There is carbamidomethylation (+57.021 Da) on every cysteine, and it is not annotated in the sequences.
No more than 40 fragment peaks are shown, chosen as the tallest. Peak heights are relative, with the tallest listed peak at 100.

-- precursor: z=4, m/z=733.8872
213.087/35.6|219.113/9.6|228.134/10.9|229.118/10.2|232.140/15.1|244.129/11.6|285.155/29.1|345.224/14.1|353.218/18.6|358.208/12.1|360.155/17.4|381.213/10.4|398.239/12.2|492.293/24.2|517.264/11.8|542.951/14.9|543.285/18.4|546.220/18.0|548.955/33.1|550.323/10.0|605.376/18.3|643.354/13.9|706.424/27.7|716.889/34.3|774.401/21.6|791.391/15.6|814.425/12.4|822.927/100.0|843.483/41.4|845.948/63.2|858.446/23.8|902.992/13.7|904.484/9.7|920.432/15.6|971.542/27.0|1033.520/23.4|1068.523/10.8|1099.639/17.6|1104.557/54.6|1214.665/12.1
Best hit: ALSFDKEIEALAPDFADKQHTLFLGR
Match confidence: 0.99
Calculated mass: 2931.5131 Da | Mass error: +2.3 ppm | Matched intensity: 74% | Cleavages seen: 18 of 25 | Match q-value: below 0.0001 | Measured neutral mass: 2931.520 Da | Residues whose order the peaks leave open: A1-E7, G25-R26
Fragment matches:
* 232.140 = y2
* 345.224 = y3
* 492.293 = y4
* 605.376 = y5
* 706.424 = y6
* 843.483 = y7
* 971.542 = y8
* 1099.639 = y9
* 550.323 = y9++
* 1214.665 = y10
* 643.354 = y11++
* 716.889 = y12++
* 774.401 = y13++
* 822.927 = y14++
* 548.955 = y14+++
* 858.446 = y15++
* 791.391 = b7
* 904.484 = b8
* 1033.520 = b9
* 517.264 = b9++
* 1104.557 = b10
* 213.087 = int. PD
* 219.113 = int. FA
* 244.129 = int. DK
* 353.218 = int. ALAP
* 360.155 = int. PDF
* 546.220 = int. PDFAD

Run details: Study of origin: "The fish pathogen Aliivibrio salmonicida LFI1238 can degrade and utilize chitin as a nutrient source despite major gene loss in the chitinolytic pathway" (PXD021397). Sampled organism(s): Aliivibrio salmonicida LFI1238. The sample: strain: LFI1238; medium: minimal medium with 1% beta-chitin as sole carbon source; time: mid-exponential phase. Digestion was done with trypsin. Setup: Q Exactive, HCD.